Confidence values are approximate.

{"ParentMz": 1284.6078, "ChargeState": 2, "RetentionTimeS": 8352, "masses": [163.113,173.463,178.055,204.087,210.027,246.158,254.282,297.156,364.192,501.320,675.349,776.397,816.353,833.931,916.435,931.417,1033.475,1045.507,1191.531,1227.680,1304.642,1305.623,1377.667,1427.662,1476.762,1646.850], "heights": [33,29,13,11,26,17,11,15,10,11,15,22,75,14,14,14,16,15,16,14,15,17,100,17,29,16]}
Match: SESNEDLFGLVPFDEITGSQQQK (about even, 60%)
Observed mass: 2567.201 Da
Matched peaks:
ion	m/z
y6	675.349
y7	776.397
y12	1377.667
y13	1476.762
y15	1646.850
b11	1191.531

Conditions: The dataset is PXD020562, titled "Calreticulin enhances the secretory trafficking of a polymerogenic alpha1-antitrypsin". This one is from Homo sapiens. Sample details: strain: Huh7.5; material: hepatoma cells; treatment: transfected with eYFP-ATZ; extract: GFP-Trap pull-down of eYFP-ATZ. Protease: trypsin. The method of fragmentation was HCD.